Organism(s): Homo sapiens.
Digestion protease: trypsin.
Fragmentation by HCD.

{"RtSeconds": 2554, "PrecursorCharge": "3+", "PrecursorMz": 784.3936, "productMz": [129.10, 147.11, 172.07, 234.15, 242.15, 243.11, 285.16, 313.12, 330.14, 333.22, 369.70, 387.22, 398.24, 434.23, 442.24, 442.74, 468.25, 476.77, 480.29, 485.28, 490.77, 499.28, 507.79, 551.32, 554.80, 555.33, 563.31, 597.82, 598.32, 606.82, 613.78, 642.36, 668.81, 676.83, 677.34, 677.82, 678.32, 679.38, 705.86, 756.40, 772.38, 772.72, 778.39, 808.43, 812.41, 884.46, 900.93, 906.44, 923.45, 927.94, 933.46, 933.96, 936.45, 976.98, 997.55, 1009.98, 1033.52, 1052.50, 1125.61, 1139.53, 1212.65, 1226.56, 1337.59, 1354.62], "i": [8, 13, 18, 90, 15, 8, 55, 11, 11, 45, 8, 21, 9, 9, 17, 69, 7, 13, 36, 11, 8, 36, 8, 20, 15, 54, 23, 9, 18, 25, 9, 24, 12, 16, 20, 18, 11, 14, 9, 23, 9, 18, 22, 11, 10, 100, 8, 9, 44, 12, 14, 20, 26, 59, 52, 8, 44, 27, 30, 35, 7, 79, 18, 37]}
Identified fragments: [(147.11, "y1"), (234.15, "y2"), (333.22, "y3"), (480.29, "y4"), (551.32, "y5"), (679.38, "y6"), (808.43, "y7"), (923.45, "y8"), (1052.50, "y9"), (1139.53, "y10"), (1226.56, "y11"), (613.78, "y11(2+)"), (1354.62, "y12"), (442.24, "b4"), (555.33, "b5"), (642.36, "b6"), (756.40, "b7"), (884.46, "b8"), (442.74, "b8(2+)"), (997.55, "b9"), (499.28, "b9(2+)"), (1125.61, "b10"), (563.31, "b10(2+)"), (1212.65, "b11"), (606.82, "b11(2+)"), (772.38, "b14(2+)"), (900.93, "b16(2+)"), (936.45, "b17(2+)"), (1009.98, "b18(2+)"), (129.10, "y1-H2O"), (1337.59, "y12-NH3"), (668.81, "y12-H2O(2+)"), (369.70, "b7-H2O(2+)"), (434.23, "b8-NH3(2+)"), (554.80, "b10-NH3(2+)"), (597.82, "b11-H2O(2+)"), (705.86, "b13-H2O(2+)"), (927.94, "b17-NH3(2+)"), (778.39, "precursor-H2O(3+)"), (242.15, "QL internal"), (243.11, "NQ internal"), (330.14, "SNQ internal")]
Candidate sequences:
1. RN[Deamidated]GLLSNQLQSSEDEQAFVSK (0.99)
Mods: deamidation on N2
Calculated mass: 2350.1401 Da
Share of listed intensity explained: 73%
Backbone bonds with an ion: 17 of 20
Taxon: Homo sapiens
Measured neutral mass: 2350.159 Da